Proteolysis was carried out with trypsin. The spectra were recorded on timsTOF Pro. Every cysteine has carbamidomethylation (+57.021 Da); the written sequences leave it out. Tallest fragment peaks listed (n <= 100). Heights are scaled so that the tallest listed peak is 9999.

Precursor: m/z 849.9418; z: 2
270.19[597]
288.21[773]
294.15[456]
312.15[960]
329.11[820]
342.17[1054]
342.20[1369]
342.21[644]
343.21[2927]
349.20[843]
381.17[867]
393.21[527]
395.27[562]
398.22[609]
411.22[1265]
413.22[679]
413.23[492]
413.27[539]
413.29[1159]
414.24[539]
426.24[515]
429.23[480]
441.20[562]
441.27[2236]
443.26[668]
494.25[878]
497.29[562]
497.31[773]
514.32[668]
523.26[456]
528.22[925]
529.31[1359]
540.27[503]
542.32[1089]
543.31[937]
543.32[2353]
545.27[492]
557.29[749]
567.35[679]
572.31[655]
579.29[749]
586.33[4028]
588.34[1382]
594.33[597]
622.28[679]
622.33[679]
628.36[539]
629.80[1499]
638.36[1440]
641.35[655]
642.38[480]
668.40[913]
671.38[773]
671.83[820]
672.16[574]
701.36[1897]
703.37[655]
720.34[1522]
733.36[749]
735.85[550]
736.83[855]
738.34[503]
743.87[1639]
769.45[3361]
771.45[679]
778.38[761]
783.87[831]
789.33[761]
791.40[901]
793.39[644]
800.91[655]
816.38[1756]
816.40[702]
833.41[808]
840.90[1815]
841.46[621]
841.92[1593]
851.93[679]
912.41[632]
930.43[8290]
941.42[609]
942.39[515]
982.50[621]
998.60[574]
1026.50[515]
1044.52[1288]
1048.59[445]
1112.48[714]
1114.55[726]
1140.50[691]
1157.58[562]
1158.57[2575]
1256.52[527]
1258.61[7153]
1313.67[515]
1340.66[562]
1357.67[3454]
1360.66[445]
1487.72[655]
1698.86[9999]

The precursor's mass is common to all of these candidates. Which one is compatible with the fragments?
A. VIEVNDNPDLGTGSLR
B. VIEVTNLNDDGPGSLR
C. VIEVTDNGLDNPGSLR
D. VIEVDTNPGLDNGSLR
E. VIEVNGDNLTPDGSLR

The peptide is VIEVTNLNDDGPGSLR (B).

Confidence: secure
Fragment ions: 288.21 y2+ | 342.20 b3+ | 414.24 y4-H2O+ | 441.27 b4+ | 514.32 a5+ | 529.31 y5+ | 542.32 b5+ | 579.29 y11++ | 586.33 y6+ | 629.80 y12++ | 638.36 b6-H2O+ | 701.36 y7+ | 743.87 y14++ | 769.45 b7+ | 791.40 y15-H2O++ | 816.38 y8+ | 912.41 y9-H2O+ | 930.43 y9+ | 1026.50 y10-NH3+ | 1258.61 y12+ | 1340.66 y13-NH3+ | 1357.67 y13+ | 1698.86 p+